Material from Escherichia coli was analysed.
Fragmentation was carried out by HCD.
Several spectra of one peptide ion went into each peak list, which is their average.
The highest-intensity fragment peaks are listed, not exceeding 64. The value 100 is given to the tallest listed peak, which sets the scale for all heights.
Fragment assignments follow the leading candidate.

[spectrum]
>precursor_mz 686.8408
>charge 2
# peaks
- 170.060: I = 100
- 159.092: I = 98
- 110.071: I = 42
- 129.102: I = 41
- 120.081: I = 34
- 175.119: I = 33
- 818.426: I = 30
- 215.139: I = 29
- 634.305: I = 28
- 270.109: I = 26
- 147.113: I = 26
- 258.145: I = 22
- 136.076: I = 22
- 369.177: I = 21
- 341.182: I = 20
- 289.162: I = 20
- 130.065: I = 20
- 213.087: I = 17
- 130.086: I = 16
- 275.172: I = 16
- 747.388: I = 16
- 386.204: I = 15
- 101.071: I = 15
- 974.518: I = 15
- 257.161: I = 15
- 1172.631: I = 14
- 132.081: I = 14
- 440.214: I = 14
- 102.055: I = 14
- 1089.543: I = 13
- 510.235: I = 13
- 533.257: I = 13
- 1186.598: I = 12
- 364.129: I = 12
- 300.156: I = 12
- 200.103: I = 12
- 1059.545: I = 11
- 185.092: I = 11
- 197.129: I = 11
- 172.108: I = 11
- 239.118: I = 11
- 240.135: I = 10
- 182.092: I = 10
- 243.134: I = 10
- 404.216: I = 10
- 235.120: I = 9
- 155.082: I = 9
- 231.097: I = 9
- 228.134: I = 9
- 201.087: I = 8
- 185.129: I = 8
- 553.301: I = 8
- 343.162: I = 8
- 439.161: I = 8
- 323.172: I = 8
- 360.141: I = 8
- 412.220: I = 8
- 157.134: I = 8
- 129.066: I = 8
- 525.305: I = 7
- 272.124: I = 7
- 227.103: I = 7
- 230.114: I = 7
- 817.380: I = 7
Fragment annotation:
  101.071 imm(Q)
  102.055 imm(E)
  129.102 y1-H2O
  130.086 y1-NH3
  147.113 y1
  159.092 imm(W)
  228.134 int(GVA)
  257.161 y2-H2O
  258.145 y2-NH3
  270.109 int(PDG)
  272.124 int(DGV)
  275.172 y2
  343.162 int(DGVA)
  360.141 int(TEE)
  369.177 int(PDGV)
  386.204 y3-H2O
  404.216 y3
  440.214 int(PDGVA)
  533.257 y4
  553.301 int(PDGVAL)
  634.305 y5
  747.388 y6
  818.426 y7
  974.518 y9
  1089.543 y10
  1186.598 y11
Sequence: WPDGVALTEEQK [confident]
Mods: none
Calculated mass: 1371.6670 Da
Cleavages seen: 10 of 11
Source protein: Uncharacterized protein YeaC (yeaC, P76231)
Residues: 27-38
Protein's organism: Escherichia coli